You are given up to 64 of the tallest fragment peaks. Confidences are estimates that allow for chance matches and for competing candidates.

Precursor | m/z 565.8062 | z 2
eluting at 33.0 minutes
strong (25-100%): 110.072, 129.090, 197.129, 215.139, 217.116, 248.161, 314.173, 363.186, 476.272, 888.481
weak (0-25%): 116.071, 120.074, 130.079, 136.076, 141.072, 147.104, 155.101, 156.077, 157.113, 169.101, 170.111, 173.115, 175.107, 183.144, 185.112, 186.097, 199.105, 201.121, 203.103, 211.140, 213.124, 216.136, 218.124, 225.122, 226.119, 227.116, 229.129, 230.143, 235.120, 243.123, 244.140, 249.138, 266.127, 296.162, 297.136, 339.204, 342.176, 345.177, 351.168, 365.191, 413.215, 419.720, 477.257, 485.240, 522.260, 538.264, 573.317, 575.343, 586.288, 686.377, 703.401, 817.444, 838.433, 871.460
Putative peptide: EIANQVLDTK
Confidence: near certain
Formula: C48H83N13O18
Calculated monoisotopic mass: 1129.5979 Da
Precursor error: -0.0 ppm
Matched intensity: 42%
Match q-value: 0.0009
Observed mass: 1129.598 Da
Stretches of unproven order: E1-I2, T9-K10
Fragment ions:
248.161: y2+
363.186: y3+
476.272: y4+
575.343: y5+
703.401: y6+
817.444: y7+
888.481: y8+
314.173: b3+
345.177: y3-H2O+
686.377: y6-NH3+
871.460: y8-NH3+
225.122: b2-H2O+
296.162: b3-H2O+
538.264: b5-H2O+
215.139: a2+
342.176: internal NQV
413.215: internal ANQV

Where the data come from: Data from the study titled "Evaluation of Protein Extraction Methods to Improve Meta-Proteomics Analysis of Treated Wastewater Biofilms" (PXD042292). Peptides were generated by digestion with trypsin. Measured on Q Exactive HF.